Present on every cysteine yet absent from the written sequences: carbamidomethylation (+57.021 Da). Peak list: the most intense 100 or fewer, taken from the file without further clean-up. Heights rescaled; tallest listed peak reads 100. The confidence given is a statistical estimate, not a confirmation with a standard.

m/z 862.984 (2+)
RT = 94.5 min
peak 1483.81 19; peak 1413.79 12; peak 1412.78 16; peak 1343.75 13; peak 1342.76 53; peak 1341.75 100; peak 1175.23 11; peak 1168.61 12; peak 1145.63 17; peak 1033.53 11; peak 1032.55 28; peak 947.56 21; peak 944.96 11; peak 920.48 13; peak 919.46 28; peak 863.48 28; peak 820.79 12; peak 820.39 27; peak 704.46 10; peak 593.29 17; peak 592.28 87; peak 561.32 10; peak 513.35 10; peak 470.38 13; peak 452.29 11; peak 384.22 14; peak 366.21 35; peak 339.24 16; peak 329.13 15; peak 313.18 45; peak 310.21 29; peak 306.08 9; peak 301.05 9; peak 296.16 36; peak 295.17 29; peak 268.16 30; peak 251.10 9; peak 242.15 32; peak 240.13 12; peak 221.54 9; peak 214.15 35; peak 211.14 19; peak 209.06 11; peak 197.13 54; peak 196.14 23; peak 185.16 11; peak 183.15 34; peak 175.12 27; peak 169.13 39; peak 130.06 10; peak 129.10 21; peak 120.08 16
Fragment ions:
m/z 175.12: y1
m/z 592.28: y6
m/z 820.39: y8
m/z 919.46: y9
m/z 1032.55: y10
m/z 1145.63: y11
m/z 1341.75: y13
m/z 1412.78: y14
m/z 1483.81: y15
m/z 242.15: b2
m/z 313.18: b3
m/z 384.22: b4
m/z 295.17: b3-H2O
m/z 296.16: b3-NH3
m/z 366.21: b4-H2O
m/z 214.15: a2
m/z 169.13: int(PV-CO)
m/z 197.13: int(PV)
m/z 240.13: int(AAP)
m/z 268.16: int(APV)
m/z 310.21: int(PVL)
m/z 593.29: y6 isotope
m/z 1342.76: y13 isotope
m/z 1413.79: y14 isotope
Top hit: QLAAPVLLVIDGSAMAR - firm, 99%
PTMs: none
Elemental formula: C76H133N21O22S
Monoisotopic mass: 1723.9655 Da
Matched intensity: 67%
From protein: Cobyrinate a,c-diamide synthase (cbiA, A0A0K2GBA6)
Location: 112-128
Organism: Nitrospira moscoviensis
Order not shown by the fragments: Q1-L2, P5-V6, I10-D11, G12-A16

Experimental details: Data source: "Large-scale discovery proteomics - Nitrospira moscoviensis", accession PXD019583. The sample originates from Nitrospira moscoviensis. Experimental condition: run type: fraction series; strain: M-1; genome: NZ_CP011801.1; material: cells; medium: NOB mineral salts medium with nitrite; setting: membrane bioreactor, steady state; extract: soluble protein fraction, high pH reversed-phase fractionated; fraction: high pH fraction 7. Enzyme used for proteolysis: trypsin. The mass spectrometer used for acquisition was Q Exactive.